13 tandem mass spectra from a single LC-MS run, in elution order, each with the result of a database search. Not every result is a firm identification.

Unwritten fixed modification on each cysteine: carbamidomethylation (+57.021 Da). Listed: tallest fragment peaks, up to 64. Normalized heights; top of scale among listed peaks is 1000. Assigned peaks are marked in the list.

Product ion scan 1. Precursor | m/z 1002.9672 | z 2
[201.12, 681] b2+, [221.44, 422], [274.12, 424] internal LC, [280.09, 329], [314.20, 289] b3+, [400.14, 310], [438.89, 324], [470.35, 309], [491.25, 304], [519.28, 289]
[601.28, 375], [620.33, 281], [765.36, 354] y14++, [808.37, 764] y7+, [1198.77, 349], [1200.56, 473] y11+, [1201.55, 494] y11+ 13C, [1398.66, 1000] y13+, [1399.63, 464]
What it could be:
1. TVLCMPTPGHTPGGVCYR isolated at M+2 [high, 90%]
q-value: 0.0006
Source protein: Putative Hydrolase with N-terminal DNA-binding domain (NITMOv2_4601, A0A0K2GJ50)
Observed mass: 2003.920 Da (M+2 peak)

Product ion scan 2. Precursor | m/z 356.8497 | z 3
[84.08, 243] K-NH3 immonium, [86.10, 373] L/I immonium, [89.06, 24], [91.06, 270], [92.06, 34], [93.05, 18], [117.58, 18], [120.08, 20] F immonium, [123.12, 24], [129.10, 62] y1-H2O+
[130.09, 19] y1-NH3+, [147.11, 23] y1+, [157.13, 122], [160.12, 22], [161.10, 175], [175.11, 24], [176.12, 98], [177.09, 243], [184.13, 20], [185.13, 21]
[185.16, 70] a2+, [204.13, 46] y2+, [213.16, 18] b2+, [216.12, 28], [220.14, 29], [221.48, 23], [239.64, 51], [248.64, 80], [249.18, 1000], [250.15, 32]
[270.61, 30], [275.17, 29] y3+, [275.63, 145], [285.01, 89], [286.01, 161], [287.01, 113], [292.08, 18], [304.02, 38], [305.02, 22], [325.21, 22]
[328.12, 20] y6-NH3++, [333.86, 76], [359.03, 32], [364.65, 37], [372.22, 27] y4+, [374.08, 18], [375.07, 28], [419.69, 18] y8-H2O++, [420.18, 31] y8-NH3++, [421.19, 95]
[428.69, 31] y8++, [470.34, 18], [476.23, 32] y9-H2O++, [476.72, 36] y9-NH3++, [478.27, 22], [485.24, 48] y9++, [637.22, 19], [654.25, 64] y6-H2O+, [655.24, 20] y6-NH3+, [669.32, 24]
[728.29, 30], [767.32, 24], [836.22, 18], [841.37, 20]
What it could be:
1. VLAIDFPAGK, carrying a calcium ion in place of two protons (+37.947 Da) at an undetermined site [moderate, 75%]
Observed mass: 1067.527 Da

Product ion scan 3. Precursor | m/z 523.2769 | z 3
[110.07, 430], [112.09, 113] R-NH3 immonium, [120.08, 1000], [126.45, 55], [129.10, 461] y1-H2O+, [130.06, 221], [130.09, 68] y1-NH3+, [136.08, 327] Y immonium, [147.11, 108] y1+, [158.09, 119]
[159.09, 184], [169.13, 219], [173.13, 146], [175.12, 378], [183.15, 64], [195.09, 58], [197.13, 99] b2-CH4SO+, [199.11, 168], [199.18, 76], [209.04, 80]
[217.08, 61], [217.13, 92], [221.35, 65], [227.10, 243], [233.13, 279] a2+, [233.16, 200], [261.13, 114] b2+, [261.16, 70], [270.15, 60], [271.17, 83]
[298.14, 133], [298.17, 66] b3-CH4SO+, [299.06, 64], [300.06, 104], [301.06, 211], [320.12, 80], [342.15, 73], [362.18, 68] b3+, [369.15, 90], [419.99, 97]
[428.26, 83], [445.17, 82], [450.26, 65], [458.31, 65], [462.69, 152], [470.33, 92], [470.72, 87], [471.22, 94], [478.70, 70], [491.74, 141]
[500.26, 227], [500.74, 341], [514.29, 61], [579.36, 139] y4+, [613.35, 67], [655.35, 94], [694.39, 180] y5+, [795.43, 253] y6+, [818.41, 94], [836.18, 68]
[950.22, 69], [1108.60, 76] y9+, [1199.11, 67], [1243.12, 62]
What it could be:
1. M[Oxidation]ITPEALTDYIRK isolated at M+1 [high, 95%]
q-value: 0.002
Source protein: BolA-like protein (NITMOv2_4089, A0A0K2GHR8)
Observed mass: 1566.809 Da (M+1 peak)

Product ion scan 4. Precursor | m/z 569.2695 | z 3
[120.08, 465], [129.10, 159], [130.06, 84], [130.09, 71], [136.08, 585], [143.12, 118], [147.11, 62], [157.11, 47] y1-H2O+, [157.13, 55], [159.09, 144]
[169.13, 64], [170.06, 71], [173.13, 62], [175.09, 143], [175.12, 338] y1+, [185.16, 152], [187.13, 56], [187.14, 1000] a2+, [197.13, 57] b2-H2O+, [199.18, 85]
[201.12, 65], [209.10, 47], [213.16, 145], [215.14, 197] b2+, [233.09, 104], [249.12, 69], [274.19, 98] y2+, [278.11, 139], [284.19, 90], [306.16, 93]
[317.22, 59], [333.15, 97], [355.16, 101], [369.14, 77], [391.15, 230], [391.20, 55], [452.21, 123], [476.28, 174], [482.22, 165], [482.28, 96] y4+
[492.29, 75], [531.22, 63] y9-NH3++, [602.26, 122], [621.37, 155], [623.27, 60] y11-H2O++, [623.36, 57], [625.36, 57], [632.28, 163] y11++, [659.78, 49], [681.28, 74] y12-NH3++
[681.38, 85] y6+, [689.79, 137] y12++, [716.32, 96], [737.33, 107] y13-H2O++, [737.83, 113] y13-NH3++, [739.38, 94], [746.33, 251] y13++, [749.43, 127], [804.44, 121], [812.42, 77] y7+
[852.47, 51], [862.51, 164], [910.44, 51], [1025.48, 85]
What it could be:
1. TLLDANDLMAQAHVR and a calcium ion in place of two protons (+37.947 Da), position not fixed by the fragments [high, 90%]
Source protein: CBS domain-containing protein (NITMOv2_1775, A0A0K2GB69)
Observed mass: 1704.787 Da

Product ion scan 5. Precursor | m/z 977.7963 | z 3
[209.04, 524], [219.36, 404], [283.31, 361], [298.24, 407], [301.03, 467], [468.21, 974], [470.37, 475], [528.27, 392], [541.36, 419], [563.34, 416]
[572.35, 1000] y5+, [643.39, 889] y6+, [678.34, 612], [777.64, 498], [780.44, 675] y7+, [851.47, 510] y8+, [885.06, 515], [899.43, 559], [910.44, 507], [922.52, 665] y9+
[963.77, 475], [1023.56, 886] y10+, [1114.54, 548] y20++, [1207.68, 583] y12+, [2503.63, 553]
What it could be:
1. AYPPASDPIYDDCWAALTAAHAPATKR isolated at M+2 [high, 90%]
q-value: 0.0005
Source protein: Uncharacterized protein (NITMOv2_4591, A0A0K2GJ39)
Observed mass: 2930.367 Da (M+2 peak)

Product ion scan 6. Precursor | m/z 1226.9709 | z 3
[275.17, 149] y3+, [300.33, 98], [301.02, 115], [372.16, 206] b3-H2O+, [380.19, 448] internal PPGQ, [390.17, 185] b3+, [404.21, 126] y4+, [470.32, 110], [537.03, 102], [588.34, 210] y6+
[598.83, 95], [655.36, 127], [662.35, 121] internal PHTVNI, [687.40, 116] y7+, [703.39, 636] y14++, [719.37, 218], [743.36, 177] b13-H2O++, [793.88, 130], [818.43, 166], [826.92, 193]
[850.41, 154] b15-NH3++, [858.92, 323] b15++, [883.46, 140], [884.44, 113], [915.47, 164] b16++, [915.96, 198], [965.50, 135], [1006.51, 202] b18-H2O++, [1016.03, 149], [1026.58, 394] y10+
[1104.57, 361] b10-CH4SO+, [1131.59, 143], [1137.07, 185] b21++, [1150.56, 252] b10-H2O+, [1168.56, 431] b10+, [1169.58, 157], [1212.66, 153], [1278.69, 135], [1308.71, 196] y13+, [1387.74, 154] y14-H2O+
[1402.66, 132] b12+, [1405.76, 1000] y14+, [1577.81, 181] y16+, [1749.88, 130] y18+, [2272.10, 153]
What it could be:
1. ELM[Oxidation]VQVHDTVPHTVNIVTAGN[Deamidated]PPGQPIEVALEAGK isolated at M+1 [moderate, 75%]
2. ELM[Oxidation]VQVHDTVPHTVNIVTAGNPPGQPIEVALEAGK isolated at M+2 [very low, 10%]
Source protein: Plastocyanin-like domain-containing protein (NITMOv2_3660, A0A0K2GHG0)
Observed mass: 3677.891 Da (M+1 peak)

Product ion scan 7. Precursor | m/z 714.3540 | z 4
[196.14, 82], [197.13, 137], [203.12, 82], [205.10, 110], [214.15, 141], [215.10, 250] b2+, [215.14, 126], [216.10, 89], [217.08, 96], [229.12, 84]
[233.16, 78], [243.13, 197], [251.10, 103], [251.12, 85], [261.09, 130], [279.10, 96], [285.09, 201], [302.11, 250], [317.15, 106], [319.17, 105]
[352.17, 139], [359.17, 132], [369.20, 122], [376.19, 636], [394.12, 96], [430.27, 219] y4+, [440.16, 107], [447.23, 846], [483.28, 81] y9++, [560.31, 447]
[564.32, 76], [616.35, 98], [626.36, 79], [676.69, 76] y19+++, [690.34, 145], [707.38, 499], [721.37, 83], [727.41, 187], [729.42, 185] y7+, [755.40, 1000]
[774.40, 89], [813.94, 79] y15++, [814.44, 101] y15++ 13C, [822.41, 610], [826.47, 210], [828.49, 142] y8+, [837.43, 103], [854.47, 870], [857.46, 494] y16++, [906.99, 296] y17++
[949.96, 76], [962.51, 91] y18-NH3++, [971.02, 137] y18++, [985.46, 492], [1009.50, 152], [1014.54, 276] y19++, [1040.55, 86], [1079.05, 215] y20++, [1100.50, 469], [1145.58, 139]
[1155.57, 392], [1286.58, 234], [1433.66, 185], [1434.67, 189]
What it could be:
1. DVFGFMESQVSAERPHAHVIADIAAR isolated at M+1 [high, 90%]
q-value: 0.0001
Source protein: ornithine cyclodeaminase (NITMOv2_0476, A0A0K2G8K6)
Observed mass: 2853.387 Da (M+1 peak)

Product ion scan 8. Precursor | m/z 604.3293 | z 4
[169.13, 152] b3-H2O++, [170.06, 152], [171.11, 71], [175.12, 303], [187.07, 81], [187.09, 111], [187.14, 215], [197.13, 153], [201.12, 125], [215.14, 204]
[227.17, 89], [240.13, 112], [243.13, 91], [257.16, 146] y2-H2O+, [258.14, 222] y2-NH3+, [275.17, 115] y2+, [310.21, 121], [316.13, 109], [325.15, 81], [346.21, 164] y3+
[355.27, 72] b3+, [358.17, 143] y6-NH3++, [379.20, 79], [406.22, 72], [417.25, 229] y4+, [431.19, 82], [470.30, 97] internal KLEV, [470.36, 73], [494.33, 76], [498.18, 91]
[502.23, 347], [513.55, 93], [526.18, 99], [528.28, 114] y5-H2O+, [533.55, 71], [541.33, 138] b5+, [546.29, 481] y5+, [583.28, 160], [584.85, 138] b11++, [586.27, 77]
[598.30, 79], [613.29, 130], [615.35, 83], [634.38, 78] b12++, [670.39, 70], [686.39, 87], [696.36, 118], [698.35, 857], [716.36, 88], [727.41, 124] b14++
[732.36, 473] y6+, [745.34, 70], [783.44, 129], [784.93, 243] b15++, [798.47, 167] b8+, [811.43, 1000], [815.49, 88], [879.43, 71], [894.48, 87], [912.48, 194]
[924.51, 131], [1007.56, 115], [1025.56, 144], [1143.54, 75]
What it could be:
1. KLLADSGLKLEVADDLWEAAQK isolated at M+1 [very high, 99%]
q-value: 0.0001
Source protein: Succinate--CoA ligase [ADP-forming] subunit beta (sucC, A0A0K2G945)
Observed mass: 2413.288 Da (M+1 peak)

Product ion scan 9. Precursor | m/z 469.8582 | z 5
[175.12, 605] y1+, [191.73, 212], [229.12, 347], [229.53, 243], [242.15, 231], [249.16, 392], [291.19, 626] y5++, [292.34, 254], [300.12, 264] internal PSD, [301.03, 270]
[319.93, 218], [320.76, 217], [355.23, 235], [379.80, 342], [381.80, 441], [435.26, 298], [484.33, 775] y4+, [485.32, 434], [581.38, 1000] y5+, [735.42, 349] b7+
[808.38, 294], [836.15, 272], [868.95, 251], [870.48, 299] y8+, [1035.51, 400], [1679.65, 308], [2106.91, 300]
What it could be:
1. GITNLHVPSDVIIDASMPPVIR isolated at M+1 [low, 60%]
Observed mass: 2344.255 Da (M+1 peak)

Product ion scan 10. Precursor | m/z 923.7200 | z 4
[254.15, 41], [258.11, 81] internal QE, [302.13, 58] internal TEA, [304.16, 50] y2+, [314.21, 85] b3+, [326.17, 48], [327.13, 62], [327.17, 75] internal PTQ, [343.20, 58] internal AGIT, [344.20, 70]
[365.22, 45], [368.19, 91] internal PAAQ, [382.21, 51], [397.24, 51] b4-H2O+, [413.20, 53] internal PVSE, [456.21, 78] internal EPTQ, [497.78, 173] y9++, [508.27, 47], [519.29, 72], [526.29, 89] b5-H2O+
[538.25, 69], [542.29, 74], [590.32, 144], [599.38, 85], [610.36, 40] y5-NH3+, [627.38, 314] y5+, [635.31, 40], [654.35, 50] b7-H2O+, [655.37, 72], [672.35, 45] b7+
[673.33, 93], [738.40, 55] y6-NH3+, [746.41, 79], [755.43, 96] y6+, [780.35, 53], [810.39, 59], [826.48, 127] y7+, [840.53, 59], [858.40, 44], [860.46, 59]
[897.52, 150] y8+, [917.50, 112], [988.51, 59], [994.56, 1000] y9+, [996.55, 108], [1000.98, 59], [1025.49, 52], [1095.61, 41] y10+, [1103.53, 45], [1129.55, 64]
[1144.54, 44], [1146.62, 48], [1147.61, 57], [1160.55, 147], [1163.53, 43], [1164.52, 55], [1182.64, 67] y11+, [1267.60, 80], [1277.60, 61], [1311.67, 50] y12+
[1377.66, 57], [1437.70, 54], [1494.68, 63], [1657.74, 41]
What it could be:
1. SLLTEAGITTLTWDHPVSEPTQESTPAAQPLIER isolated at M+3 [high, 85%]
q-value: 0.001
Source protein: Uncharacterized protein (NITMOv2_4343, A0A0K2GIM3)
Observed mass: 3690.851 Da (M+3 peak)

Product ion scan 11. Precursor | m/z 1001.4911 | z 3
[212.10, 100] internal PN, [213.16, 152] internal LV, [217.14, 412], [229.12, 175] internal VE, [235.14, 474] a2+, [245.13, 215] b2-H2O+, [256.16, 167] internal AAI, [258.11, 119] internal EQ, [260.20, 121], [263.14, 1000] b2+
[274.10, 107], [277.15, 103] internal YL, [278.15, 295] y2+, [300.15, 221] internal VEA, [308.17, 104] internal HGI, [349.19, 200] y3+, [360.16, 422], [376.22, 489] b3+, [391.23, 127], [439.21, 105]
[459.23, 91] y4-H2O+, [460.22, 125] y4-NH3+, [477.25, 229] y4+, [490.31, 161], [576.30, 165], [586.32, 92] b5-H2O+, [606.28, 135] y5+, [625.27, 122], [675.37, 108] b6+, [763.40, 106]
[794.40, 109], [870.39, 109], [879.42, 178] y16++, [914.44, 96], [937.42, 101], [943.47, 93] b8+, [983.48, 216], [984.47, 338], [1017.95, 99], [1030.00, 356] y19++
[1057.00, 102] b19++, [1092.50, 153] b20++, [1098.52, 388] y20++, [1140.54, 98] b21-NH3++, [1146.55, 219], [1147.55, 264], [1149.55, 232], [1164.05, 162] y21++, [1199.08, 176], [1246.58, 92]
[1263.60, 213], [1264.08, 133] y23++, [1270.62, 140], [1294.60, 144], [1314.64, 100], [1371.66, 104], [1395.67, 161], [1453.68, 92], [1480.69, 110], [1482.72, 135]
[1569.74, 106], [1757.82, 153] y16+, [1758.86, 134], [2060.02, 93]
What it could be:
1. VYLVEAMHGIMPNEDRDAAAIVEQAMK isolated at M+1 [very high, 99%]
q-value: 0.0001
Source protein: Putative Mercuric reductase (NITMOv2_1011, A0A0K2G917)
Observed mass: 3001.451 Da (M+1 peak)

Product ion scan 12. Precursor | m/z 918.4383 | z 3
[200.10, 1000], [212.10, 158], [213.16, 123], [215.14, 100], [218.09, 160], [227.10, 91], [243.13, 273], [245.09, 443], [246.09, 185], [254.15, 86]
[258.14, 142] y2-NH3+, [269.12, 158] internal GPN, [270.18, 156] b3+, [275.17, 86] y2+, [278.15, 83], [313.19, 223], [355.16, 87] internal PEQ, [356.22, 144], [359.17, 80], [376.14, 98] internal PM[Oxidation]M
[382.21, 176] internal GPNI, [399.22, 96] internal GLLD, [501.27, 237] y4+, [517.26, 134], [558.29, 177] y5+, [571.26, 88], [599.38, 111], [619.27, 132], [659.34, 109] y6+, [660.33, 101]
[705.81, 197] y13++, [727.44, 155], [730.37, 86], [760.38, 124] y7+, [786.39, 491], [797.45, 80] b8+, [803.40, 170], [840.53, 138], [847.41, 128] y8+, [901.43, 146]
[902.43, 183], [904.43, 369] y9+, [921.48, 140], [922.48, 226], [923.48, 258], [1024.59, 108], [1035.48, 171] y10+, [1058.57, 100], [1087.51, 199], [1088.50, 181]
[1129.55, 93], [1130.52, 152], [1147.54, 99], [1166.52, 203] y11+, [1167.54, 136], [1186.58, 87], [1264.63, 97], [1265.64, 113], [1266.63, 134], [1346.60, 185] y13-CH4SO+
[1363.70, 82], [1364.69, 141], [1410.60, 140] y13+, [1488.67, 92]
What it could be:
1. VGLLDADLYGPNIPM[Oxidation]MMGSTTGPEQK isolated at M+2 [high, 85%]
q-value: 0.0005
Source protein: Iron-sulfur cluster carrier protein (mrp, A0A0K2GD16)
Observed mass: 2752.293 Da (M+2 peak)

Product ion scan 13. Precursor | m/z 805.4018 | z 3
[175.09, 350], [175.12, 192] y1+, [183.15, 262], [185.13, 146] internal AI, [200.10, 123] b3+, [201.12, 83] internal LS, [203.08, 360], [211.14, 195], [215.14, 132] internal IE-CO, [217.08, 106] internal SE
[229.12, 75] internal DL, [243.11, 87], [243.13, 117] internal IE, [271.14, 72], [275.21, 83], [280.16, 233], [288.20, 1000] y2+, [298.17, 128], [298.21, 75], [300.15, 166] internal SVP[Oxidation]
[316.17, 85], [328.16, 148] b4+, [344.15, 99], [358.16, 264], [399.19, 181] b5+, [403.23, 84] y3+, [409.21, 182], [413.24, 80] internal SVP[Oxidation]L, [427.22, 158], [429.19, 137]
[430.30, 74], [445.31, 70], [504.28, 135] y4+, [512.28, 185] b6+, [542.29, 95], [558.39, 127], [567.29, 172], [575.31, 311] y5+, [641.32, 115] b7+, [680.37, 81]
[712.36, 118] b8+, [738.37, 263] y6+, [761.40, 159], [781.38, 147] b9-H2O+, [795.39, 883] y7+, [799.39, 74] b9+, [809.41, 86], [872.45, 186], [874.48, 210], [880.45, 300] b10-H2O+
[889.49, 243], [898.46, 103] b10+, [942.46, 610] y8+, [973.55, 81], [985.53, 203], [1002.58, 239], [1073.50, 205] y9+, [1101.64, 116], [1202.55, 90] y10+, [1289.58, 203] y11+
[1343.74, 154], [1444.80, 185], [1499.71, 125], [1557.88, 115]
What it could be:
1. AGAQAIEASVP[Oxidation]LSEMFGYATDLR isolated at M+1 [high, 90%]
Source protein: Elongation factor G (fusA, A0A0K2G9I2)
Observed mass: 2413.184 Da (M+1 peak)

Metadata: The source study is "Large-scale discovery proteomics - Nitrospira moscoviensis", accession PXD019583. In terms of species, the sample is from Nitrospira moscoviensis. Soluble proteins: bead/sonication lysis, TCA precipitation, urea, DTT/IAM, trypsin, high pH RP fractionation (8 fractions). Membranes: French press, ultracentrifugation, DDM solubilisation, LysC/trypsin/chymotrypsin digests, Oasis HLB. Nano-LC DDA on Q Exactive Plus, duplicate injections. Experimental condition: run type: fraction series; strain: M-1; genome: NZ_CP011801.1; material: cells; medium: NOB mineral salts medium with nitrite; setting: membrane bioreactor, steady state; extract: soluble protein fraction, high pH reversed-phase fractionated; fraction: high pH fraction 6. The protease used was trypsin.